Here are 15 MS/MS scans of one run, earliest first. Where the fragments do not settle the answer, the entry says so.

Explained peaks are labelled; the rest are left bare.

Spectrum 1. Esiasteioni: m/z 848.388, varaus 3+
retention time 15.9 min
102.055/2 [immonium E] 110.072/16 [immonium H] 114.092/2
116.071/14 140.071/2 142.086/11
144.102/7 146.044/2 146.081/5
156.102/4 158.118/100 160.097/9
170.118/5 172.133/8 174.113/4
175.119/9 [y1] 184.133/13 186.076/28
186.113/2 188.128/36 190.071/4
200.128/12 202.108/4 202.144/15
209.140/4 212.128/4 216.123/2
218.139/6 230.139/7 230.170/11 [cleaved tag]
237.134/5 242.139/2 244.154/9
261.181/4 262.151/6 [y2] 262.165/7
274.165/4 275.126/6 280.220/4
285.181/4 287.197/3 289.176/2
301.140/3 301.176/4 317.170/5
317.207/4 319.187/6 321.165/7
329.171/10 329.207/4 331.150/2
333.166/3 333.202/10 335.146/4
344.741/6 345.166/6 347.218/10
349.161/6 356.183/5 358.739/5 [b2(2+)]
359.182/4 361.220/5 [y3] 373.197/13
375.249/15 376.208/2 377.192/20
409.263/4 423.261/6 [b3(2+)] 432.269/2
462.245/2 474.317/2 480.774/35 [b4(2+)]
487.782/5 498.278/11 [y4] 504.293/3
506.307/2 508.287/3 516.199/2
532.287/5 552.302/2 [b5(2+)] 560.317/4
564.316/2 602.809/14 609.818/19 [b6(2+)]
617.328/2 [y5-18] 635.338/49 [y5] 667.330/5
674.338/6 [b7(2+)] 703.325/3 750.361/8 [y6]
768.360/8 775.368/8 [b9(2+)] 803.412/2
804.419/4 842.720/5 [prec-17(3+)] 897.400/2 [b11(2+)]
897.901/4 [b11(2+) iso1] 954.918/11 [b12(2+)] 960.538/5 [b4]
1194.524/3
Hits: {"(+229.16)-K(+229.16)EEDE(+14.02)DESDEDDHHVSR": 0.60, "(+229.16)-K(+229.16)EEDEDESDE(+14.02)DDHHVSR": 0.10, "(+229.16)-K(+229.16)EEDEDE(+14.02)SDEDDHHVSR": 0.10}
Neutral mass: 2542.142 Da

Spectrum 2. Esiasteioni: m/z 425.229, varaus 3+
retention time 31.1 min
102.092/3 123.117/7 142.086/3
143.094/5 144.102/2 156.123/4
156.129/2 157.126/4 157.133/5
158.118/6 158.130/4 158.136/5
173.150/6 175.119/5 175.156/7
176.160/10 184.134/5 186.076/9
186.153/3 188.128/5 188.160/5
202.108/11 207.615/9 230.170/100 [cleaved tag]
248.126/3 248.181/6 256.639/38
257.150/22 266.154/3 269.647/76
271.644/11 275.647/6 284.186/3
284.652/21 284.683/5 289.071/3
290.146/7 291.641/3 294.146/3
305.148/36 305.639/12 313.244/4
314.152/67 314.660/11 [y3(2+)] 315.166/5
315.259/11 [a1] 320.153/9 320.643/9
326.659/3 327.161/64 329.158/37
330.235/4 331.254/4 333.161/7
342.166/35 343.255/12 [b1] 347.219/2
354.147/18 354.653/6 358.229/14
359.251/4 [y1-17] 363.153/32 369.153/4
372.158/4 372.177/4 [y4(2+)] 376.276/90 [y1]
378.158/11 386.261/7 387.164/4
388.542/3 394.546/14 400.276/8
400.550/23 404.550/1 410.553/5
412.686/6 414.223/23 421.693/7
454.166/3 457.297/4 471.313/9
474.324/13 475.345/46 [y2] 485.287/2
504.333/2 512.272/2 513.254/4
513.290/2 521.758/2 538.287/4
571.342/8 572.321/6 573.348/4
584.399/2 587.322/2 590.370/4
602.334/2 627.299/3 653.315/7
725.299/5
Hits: {"(+229.16)-LTSDDVK(+229.16) with a calcium ion in place of two protons (+37.947 Da) (unlocalised)": 0.40}
Neutral mass: 1272.665 Da

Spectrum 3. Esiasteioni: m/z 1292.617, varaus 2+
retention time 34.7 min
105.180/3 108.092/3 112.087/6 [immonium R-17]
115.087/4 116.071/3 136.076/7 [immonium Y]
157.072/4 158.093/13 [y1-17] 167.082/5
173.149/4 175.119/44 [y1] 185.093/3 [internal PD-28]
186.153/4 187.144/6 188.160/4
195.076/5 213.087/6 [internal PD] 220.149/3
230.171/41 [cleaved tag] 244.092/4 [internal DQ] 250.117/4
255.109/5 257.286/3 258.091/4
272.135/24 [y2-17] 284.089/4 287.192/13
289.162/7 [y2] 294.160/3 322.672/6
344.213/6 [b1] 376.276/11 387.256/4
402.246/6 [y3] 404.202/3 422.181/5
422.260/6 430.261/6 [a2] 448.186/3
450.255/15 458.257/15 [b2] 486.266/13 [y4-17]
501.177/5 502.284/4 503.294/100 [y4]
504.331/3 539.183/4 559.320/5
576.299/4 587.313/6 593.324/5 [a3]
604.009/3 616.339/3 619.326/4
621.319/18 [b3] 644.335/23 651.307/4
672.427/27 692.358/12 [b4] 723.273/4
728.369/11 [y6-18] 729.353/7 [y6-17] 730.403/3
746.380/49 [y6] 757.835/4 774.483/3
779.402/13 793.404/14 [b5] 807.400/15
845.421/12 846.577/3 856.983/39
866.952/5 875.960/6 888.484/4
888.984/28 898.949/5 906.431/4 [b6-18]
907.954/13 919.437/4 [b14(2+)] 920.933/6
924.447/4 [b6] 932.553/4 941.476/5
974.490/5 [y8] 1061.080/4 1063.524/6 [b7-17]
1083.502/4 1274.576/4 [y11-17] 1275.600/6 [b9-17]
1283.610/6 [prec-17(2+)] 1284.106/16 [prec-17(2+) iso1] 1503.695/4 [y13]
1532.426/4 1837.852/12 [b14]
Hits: {"(+229.16)-NNYATMRPDSTEIDQDTINR at M+1": 0.99}
Share of listed intensity explained: 54% | Species: Mus musculus | Neutral mass: 2583.219 Da (M+1 peak) | Order taken from the database: P8-E12, I13-D14, Q15-D16

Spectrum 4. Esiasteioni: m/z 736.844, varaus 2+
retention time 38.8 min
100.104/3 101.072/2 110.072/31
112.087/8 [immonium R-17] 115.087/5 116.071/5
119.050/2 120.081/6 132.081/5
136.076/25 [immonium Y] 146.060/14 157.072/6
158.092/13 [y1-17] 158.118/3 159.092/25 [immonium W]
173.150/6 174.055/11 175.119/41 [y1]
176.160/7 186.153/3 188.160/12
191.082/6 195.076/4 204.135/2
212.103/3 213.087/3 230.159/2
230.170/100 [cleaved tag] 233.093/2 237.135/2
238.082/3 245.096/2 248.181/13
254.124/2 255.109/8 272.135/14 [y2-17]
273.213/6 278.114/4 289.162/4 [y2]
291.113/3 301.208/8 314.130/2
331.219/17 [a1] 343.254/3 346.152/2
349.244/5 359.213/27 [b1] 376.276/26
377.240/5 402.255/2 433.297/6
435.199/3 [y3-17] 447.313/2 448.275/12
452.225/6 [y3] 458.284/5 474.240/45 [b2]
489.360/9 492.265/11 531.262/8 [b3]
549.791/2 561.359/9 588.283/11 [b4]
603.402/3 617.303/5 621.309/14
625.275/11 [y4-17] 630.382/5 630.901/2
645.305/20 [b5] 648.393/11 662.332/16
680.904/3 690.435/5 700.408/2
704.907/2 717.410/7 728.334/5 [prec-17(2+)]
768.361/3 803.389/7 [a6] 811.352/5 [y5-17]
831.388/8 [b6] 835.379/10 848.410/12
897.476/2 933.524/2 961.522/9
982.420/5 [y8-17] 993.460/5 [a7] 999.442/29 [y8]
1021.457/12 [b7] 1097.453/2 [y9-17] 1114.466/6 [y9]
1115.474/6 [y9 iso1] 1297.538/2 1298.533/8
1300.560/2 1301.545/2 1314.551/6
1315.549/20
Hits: {"(+229.16)-EDGGGWW(+3.99)YNR": 0.75, "(+229.16)-EDGGGW(+3.99)WYNR": 0.10}
Species: Mus musculus | Neutral mass: 1471.673 Da

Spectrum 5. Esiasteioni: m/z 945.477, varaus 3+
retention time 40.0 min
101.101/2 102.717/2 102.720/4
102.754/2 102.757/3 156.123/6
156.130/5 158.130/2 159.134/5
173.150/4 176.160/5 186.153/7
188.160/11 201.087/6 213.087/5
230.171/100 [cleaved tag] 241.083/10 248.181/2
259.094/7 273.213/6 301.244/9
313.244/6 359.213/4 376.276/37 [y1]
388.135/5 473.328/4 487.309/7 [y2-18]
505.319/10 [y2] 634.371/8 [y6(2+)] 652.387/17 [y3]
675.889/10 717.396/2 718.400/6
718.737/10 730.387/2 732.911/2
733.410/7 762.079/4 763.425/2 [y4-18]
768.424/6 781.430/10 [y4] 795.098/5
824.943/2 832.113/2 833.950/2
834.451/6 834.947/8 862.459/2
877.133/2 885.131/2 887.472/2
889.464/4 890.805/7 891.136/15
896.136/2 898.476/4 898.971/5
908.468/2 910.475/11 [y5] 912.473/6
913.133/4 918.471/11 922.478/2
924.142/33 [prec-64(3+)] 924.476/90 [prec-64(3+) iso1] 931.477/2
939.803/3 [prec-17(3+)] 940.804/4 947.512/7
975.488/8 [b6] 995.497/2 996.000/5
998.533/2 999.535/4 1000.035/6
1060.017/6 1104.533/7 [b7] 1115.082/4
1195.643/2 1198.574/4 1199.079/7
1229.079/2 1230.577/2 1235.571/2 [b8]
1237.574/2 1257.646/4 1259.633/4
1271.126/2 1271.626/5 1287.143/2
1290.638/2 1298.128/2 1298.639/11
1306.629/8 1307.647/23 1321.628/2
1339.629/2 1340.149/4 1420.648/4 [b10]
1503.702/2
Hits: {"(+229.16)-SAETEK(+100.02)EMANM(+15.99)K(+229.16)EEFEK(+229.16)": 0.85}
Share of listed intensity explained: 47% | Species: Mus musculus | Neutral mass: 2833.409 Da | Order taken from the database: S1-K6, A9-N10

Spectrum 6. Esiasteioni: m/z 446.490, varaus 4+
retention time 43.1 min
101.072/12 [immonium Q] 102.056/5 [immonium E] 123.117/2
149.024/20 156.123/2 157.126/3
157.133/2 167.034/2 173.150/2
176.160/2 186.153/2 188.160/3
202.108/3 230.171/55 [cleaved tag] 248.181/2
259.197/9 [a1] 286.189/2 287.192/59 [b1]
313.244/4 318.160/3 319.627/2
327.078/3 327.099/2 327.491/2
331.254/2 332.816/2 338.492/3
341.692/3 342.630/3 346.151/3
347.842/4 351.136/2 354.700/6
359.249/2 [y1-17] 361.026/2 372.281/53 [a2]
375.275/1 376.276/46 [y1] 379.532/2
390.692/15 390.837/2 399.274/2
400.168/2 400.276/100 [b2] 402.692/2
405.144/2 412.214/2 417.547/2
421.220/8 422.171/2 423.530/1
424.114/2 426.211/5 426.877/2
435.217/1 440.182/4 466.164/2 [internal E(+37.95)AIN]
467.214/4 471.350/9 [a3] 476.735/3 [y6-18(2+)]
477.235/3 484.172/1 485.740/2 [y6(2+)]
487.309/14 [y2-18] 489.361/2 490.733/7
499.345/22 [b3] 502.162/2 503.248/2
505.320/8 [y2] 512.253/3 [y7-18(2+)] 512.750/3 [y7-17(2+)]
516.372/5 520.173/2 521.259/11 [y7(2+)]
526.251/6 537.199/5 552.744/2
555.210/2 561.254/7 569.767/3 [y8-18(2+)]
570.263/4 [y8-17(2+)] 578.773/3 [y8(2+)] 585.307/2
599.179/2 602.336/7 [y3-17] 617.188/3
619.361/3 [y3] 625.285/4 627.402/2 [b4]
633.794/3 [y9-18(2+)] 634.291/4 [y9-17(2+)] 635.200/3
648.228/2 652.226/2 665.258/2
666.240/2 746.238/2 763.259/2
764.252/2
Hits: {"(+229.16)-GLVQDAEAINEK(+229.16) with a calcium ion in place of two protons (+37.947 Da); the site is not settled": 0.90}
Species: Mus musculus | Neutral mass: 1781.931 Da

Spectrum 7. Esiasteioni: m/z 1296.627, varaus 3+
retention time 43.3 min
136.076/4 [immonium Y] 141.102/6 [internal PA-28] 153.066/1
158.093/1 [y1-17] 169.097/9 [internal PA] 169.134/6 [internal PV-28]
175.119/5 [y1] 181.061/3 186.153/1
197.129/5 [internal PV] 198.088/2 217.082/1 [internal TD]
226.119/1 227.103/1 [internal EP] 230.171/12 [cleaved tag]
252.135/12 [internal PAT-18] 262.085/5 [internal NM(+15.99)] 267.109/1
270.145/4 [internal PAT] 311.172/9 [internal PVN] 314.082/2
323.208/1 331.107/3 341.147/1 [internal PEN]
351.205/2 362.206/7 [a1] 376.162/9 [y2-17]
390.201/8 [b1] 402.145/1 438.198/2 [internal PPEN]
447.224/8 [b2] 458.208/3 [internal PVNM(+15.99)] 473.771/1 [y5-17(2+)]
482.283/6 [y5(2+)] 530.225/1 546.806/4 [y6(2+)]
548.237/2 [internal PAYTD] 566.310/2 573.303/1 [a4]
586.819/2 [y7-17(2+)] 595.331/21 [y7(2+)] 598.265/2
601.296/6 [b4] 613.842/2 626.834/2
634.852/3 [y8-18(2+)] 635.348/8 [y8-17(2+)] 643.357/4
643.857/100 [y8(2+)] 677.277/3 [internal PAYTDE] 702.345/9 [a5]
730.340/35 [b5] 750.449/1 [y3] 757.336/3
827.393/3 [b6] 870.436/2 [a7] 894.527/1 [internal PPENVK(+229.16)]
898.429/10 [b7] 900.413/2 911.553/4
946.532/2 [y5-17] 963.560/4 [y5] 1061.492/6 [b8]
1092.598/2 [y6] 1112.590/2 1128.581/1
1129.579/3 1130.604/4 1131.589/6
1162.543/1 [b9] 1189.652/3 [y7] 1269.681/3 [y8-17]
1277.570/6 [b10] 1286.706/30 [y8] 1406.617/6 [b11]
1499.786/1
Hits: {"(+229.16)-C(+57.02)GPGEPAYTDEPVNM(+15.99)SAPATVPDPPENVK(+229.16)W(+31.99)R": 0.70, "(+229.16)-C(+57.02)GPGEPAYTDEP(+15.99)VNMSAPATVPDPPENVK(+229.16)W(+31.99)R": 0.05, "(+229.16)-C(+57.02)GPGEPAYTDEPVNMSAPATVP(+15.99)DPPENVK(+229.16)W(+31.99)R": 0.05, "(+229.16)-C(+57.02)GPGEPAYTDEPVNMSAP(+15.99)ATVPDPPENVK(+229.16)W(+31.99)R": 0.05}
Species: Mus musculus | Neutral mass: 3886.859 Da

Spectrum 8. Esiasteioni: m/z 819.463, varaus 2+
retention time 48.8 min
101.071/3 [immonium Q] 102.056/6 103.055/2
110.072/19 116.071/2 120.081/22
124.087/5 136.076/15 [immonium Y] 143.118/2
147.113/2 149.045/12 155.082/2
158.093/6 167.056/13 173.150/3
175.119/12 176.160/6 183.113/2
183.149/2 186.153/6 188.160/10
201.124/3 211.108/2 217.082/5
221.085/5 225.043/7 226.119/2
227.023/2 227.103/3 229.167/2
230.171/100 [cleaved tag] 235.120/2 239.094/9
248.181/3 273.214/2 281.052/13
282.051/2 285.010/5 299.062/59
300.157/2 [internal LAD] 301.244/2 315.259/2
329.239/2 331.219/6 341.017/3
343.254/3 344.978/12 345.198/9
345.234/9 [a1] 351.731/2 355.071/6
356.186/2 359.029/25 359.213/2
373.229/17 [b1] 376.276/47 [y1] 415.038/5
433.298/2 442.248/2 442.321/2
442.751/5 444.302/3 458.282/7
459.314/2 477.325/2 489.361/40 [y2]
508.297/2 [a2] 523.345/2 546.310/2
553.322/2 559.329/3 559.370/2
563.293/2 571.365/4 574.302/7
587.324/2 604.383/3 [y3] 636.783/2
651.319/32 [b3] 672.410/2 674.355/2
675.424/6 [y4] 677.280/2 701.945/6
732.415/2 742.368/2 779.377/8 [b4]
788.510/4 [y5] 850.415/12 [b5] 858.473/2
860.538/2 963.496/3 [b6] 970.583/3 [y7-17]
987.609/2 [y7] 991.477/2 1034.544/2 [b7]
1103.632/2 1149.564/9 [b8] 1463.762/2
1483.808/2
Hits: {"(+229.16)-E(+14.02)YDQALADLK(+229.16)": 0.85}
Share of listed intensity explained: 43% | Species: Mus musculus | Neutral mass: 1636.911 Da | Order taken from the database: Y2-D3

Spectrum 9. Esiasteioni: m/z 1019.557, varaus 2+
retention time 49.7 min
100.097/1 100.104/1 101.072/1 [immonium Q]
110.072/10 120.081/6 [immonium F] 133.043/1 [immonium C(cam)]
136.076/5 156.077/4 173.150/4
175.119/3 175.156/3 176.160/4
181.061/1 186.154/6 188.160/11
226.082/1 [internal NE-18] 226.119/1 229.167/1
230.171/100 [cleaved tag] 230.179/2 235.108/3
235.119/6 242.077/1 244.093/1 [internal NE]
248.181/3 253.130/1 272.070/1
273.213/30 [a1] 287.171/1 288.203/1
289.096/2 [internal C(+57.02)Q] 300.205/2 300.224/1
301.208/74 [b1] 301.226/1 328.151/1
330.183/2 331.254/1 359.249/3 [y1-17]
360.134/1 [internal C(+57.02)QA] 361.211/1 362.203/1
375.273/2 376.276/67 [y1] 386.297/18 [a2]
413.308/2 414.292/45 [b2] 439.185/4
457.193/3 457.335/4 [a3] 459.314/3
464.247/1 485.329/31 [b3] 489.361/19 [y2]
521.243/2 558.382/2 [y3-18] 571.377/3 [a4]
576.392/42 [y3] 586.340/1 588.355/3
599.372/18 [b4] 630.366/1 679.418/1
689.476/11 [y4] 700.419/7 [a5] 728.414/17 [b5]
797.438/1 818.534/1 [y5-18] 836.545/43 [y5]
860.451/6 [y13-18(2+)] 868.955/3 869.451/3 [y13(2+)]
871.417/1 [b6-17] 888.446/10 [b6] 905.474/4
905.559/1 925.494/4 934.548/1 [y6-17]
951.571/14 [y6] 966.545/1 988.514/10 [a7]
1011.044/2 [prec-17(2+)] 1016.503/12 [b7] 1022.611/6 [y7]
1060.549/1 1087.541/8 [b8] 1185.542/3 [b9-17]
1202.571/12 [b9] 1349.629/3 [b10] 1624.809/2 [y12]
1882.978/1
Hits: {"(+229.16)-AIANEC(+57.02)QAN(+0.98)FISIK(+229.16)": 0.99}
Share of listed intensity explained: 84% | Species: Mus musculus | Neutral mass: 2037.099 Da | Order taken from the database: none

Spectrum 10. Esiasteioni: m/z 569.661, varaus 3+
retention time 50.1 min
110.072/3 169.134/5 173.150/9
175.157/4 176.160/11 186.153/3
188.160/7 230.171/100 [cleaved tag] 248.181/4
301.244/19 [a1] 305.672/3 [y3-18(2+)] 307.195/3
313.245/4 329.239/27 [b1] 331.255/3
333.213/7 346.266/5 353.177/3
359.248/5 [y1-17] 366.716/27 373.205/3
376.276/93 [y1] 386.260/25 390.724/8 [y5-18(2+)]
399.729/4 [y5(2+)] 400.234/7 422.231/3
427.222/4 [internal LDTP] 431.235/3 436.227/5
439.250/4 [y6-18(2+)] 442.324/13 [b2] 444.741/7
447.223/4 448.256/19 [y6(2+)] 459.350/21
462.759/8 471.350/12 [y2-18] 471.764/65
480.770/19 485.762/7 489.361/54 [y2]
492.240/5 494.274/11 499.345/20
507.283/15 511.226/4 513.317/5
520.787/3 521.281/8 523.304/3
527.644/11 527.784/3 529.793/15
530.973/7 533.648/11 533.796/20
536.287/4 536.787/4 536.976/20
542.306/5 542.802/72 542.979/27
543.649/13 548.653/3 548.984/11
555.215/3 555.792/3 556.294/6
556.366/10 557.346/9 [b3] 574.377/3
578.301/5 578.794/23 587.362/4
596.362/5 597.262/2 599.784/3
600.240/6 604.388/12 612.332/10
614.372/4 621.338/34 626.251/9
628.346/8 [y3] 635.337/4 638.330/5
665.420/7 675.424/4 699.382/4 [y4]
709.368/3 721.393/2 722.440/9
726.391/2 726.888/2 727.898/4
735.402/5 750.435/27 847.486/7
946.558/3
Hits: {"(+229.16)-VLDTPGPVADLK(+229.16) with an aluminium ion in place of three protons (+23.958 Da) (unlocalised)": 0.90}
Species: Mus musculus | Neutral mass: 1705.961 Da

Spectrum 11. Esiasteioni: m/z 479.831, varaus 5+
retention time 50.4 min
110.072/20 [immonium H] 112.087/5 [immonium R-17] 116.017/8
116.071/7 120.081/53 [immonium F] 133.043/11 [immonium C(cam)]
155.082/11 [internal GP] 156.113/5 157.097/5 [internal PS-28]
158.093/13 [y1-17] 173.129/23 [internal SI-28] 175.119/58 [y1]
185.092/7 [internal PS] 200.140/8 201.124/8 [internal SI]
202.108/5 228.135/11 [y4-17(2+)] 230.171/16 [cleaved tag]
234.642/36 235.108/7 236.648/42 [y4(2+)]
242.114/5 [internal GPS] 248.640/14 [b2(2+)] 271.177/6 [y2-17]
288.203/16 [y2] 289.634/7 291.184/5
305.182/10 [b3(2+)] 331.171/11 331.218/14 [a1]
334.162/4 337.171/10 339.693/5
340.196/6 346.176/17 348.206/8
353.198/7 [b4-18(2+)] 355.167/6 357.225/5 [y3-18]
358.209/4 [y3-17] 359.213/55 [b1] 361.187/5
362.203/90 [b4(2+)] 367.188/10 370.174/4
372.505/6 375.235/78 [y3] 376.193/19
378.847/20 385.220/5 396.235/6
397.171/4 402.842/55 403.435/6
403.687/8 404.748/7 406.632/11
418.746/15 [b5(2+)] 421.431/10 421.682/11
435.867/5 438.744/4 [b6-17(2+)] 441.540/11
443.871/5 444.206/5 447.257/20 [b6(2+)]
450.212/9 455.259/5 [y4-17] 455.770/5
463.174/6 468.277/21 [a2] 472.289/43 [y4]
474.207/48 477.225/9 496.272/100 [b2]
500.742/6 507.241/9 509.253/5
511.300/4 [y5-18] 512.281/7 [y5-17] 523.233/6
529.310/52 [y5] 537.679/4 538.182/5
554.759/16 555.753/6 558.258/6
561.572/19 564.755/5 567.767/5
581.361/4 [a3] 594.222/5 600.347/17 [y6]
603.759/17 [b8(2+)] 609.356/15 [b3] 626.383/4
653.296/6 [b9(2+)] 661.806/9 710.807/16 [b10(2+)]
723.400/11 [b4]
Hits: {"(+229.16)-EHINLGC(+57.02)DVDFDIAGPSIR plus a calcium ion in place of two protons (+37.947 Da), site not determined": 0.90}
Species: Mus musculus | Neutral mass: 2394.119 Da

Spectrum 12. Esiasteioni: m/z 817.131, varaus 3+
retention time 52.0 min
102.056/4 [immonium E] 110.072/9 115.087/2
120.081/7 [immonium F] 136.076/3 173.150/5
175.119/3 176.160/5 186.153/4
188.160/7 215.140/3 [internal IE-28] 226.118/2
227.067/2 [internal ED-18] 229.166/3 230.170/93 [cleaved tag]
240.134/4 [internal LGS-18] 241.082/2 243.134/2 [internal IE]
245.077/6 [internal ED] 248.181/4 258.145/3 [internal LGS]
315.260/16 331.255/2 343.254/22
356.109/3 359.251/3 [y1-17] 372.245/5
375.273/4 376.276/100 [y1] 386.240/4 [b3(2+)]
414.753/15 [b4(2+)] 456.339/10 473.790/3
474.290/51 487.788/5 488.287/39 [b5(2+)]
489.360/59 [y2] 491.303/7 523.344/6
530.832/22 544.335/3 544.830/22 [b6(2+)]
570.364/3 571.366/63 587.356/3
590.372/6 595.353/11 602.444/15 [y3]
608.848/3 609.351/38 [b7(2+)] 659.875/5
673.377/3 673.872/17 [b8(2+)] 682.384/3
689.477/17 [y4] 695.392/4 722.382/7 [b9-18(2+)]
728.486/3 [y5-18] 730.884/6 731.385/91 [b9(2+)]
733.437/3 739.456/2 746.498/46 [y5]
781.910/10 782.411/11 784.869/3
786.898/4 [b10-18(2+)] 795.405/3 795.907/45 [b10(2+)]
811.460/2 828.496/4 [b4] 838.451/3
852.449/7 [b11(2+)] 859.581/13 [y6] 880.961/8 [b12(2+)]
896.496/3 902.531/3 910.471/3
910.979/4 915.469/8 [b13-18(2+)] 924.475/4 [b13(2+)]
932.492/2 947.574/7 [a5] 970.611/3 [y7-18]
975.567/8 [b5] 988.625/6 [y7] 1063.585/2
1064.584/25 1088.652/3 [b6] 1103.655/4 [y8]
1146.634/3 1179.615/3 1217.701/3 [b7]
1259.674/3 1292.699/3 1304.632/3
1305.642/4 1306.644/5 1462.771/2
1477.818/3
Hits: {"(+229.16)-D(-18.01)K(+229.16)SGFIEEDELGSILK(+229.16)": 0.65, "(+229.16)-DK(+229.16)S(-18.01)GFIEEDELGSILK(+229.16)": 0.25}
Species: Mus musculus | Neutral mass: 2448.371 Da

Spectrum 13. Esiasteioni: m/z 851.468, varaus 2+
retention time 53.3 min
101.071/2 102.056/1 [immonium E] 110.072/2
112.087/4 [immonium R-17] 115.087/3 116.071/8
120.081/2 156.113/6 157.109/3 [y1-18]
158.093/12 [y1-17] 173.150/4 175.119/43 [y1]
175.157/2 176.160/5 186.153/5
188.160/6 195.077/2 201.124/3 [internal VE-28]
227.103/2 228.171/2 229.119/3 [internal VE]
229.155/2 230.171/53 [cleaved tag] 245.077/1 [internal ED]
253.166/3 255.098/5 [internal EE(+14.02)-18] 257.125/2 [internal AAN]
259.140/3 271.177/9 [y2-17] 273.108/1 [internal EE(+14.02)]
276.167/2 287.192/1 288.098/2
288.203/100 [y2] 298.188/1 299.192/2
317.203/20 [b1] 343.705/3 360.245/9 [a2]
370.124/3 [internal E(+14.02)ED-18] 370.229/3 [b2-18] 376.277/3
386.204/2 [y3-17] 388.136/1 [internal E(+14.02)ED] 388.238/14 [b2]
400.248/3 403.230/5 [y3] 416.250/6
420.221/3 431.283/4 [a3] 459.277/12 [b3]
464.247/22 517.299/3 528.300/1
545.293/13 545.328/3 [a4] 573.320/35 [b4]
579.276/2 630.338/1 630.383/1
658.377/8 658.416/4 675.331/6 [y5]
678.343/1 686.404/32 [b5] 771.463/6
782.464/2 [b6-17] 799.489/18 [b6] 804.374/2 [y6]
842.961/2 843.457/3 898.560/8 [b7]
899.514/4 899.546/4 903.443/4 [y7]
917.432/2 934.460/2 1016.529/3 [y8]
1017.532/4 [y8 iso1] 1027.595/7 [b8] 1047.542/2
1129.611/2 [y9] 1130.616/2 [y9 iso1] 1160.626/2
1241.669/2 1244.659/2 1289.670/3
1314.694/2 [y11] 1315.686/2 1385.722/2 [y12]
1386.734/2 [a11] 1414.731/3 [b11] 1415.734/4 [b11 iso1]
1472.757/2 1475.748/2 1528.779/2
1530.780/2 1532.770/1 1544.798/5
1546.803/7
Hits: {"(+229.16)-SAANLIVEE(+14.02)EDLR": 0.45, "(+229.16)-SAANLIVEEE(+14.02)DLR": 0.45}
Species: Mus musculus | Neutral mass: 1700.921 Da

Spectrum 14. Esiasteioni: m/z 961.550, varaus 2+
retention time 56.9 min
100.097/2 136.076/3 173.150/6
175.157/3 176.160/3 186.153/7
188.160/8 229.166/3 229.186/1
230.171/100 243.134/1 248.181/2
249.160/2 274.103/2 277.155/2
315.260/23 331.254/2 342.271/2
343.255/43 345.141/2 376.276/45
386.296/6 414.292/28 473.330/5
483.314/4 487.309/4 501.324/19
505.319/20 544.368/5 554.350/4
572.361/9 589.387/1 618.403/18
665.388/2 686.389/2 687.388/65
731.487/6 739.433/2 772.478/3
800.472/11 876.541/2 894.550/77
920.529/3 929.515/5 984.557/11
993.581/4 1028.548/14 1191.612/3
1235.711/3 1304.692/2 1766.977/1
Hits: no reliable match
Neutral mass: 1921.085 Da

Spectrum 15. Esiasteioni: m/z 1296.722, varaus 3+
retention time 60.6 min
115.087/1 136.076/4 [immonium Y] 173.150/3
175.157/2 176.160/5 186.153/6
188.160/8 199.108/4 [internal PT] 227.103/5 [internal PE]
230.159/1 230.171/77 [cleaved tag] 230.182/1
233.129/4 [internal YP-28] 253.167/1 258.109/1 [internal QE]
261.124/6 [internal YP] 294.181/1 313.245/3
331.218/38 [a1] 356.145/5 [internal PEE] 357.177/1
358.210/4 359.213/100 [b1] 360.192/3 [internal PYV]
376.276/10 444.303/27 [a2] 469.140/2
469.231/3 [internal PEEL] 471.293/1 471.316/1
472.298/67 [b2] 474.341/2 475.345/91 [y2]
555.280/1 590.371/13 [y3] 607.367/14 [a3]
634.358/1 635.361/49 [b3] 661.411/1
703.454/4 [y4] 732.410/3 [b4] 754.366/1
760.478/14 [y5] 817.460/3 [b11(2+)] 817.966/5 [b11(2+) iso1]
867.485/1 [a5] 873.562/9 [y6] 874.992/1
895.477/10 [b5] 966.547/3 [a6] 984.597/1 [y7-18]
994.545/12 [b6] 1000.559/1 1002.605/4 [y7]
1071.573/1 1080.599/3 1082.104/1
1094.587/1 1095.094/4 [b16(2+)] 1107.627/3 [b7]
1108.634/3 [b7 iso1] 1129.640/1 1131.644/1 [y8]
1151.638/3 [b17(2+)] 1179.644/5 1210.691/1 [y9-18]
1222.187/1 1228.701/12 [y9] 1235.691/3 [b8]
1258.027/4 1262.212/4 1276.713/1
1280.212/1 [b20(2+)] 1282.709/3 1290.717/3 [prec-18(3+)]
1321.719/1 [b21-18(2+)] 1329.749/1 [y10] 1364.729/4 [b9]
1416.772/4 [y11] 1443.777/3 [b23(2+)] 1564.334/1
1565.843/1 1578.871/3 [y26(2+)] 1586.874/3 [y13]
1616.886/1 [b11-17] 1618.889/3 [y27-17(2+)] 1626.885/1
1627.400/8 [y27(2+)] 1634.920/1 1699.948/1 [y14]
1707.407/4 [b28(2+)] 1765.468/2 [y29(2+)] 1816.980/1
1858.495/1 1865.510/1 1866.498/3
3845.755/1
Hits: {"(+229.16)-EIYPYVIQELRPTLN(+0.98)ELGISTPEELGLDK(+229.16)V": 0.85}
Share of listed intensity explained: 87% | Species: Mus musculus | Neutral mass: 3887.144 Da | Order taken from the database: L10-R11, P12-E16, G18-I19, K29-V30

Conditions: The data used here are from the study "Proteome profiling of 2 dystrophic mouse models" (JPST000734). The sample under study is from Mus musculus. Muscle cryosections lysed in SDS, filter-aided digestion with trypsin, TMT10plex labelling, IPG-IEF pH 3.7-4.9 peptide fractionation; nanoLC C18 with DMSO/formic acid gradient, Q Exactive data-dependent top-5 HCD. The sample: strain: C57BL/6 background; material: tibialis anterior muscle; health: mixed: healthy and Duchenne muscular dystrophy models; multiplexed genotypes: wild type, mdx, mdx52 (3 mice each); fraction: IEF fraction 29. Digested with trypsin. Precursors were fragmented using HCD; instrument: Q Exactive.